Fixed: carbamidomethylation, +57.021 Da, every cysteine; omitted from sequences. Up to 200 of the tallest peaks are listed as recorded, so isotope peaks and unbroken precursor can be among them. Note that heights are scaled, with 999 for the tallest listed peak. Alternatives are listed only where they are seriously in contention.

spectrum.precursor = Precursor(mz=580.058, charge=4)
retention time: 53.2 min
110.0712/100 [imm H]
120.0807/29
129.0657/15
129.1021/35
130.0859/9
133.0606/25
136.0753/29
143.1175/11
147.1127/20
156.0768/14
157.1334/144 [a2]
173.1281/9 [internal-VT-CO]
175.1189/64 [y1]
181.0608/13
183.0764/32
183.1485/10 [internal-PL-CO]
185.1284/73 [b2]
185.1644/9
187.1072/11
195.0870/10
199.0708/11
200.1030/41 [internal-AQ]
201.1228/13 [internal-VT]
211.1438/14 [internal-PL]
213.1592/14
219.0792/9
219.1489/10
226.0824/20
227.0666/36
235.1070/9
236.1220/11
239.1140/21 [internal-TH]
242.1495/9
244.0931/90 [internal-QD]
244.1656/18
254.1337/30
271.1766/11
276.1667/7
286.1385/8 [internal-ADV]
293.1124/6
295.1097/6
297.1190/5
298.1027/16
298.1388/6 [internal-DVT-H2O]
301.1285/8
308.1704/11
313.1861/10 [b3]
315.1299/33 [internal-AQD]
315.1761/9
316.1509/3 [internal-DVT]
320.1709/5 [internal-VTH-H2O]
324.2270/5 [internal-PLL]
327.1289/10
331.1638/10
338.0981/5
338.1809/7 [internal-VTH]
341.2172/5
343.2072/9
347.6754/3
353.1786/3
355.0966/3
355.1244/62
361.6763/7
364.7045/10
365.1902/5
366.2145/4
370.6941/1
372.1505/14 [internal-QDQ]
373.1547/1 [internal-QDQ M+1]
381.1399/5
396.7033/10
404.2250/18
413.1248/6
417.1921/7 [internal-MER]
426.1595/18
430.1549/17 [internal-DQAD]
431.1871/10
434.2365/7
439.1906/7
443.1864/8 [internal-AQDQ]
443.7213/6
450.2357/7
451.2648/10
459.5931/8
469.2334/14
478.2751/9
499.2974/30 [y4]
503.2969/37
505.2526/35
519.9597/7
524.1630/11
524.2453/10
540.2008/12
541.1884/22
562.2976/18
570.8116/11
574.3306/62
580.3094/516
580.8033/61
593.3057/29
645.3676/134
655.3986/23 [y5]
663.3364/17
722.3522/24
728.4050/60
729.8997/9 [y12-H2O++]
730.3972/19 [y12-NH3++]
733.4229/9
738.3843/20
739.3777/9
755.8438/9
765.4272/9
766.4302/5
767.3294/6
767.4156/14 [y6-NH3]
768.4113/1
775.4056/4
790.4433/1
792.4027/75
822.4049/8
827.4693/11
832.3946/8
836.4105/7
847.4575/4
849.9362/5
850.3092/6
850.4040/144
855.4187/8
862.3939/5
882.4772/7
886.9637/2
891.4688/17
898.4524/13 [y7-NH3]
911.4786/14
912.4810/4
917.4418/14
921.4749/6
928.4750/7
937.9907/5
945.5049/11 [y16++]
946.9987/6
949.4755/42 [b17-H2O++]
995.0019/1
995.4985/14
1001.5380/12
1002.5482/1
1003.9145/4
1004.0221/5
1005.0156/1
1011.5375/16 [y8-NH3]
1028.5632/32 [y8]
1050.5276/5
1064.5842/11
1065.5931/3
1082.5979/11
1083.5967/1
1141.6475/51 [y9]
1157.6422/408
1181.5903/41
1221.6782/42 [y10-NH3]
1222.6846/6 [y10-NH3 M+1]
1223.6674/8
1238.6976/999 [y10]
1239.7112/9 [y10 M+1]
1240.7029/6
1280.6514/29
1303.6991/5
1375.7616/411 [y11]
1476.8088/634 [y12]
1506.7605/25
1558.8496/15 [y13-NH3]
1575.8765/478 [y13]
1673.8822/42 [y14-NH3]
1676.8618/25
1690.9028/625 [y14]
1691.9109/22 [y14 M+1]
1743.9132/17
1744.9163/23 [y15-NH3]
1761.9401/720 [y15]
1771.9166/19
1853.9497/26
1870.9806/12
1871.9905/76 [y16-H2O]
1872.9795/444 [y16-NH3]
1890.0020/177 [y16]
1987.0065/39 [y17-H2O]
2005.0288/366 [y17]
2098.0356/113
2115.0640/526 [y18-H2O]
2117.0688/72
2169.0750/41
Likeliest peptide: LAQDQADVTHPLLMERPVQR
Conf.: 99%
Monoisotopic mass: 2316.2008 Da; Intensity explained: 67%; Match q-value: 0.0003; Order not shown by the fragments: L1-A2, L13-E15, P17-Q19

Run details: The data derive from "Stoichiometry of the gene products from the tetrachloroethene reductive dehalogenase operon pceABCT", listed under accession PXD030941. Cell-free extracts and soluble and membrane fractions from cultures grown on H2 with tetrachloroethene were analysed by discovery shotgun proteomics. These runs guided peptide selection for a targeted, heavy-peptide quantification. Digestion of the proteins employed trypsin. Acquisition was done on Orbitrap Exploris 480.